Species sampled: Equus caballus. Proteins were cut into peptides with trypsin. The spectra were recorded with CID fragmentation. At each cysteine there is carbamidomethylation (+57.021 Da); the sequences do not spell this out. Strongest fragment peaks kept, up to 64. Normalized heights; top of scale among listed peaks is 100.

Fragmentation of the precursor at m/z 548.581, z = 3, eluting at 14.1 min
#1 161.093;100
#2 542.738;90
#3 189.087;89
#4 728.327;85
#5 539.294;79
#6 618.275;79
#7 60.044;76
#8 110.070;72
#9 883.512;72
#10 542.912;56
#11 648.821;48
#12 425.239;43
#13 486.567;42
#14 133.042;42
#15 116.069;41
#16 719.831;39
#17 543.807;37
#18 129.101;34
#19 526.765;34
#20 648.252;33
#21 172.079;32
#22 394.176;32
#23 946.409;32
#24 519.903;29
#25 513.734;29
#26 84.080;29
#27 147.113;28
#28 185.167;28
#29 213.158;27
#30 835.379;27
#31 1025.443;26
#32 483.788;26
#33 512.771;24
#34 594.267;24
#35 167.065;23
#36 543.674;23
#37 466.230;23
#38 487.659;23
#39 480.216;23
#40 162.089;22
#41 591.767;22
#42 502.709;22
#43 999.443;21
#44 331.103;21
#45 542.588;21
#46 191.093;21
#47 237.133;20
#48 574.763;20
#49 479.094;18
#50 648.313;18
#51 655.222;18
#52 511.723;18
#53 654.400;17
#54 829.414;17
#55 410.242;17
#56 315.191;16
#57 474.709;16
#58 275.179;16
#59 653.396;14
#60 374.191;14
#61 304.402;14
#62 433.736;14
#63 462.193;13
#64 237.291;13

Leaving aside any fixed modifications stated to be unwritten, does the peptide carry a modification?
No modifications to list.

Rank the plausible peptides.
STCLVHHVEGDMMK
Conf.: 99%
Other candidates: none

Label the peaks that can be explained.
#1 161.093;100 [a2]
#2 542.738;90 [?]
#3 189.087;89 [b2]
#4 728.327;85 [y12 2+]
#5 539.294;79 [?]
#6 618.275;79 [b11 2+]
#7 60.044;76 [a1]
#8 110.070;72 [immonium H]
#9 883.512;72 [?]
#10 542.912;56 [parent-NH3 3+]
#11 648.821;48 [?]
#12 425.239;43 [?]
#13 486.567;42 [?]
#14 133.042;42 [immonium C(cam)]
#15 116.069;41 [?]
#16 719.831;39 [?]
#17 543.807;37 [?]
#18 129.101;34 [y1-H2O]
#19 526.765;34 [?]
#20 648.252;33 [?]
#21 172.079;32 [?]
#22 394.176;32 [?]
#23 946.409;32 [y8]
#24 519.903;29 [?]
#25 513.734;29 [?]
#26 84.080;29 [immonium K-NH3]
#27 147.113;28 [y1]
#28 185.167;28 [?]
#29 213.158;27 [?]
#30 835.379;27 [b7]
#31 1025.443;26 [?]
#32 483.788;26 [?]
#33 512.771;24 [?]
#34 594.267;24 [?]
#35 167.065;23 [?]
#36 543.674;23 [?]
#37 466.230;23 [?]
#38 487.659;23 [?]
#39 480.216;23 [?]
#40 162.089;22 [?]
#41 591.767;22 [y10 2+]
#42 502.709;22 [?]
#43 999.443;21 [?]
#44 331.103;21 [b3-H2O]
#45 542.588;21 [?]
#46 191.093;21 [?]
#47 237.133;20 [?]
#48 574.763;20 [?]
#49 479.094;18 [?]
#50 648.313;18 [y11 2+]
#51 655.222;18 [?]
#52 511.723;18 [?]
#53 654.400;17 [?]
#54 829.414;17 [?]
#55 410.242;17 [?]
#56 315.191;16 [?]
#57 474.709;16 [?]
#58 275.179;16 [?]
#59 653.396;14 [?]
#60 374.191;14 [int. VHH]
#61 304.402;14 [?]
#62 433.736;14 [?]
#63 462.193;13 [b4]
#64 237.291;13 [?]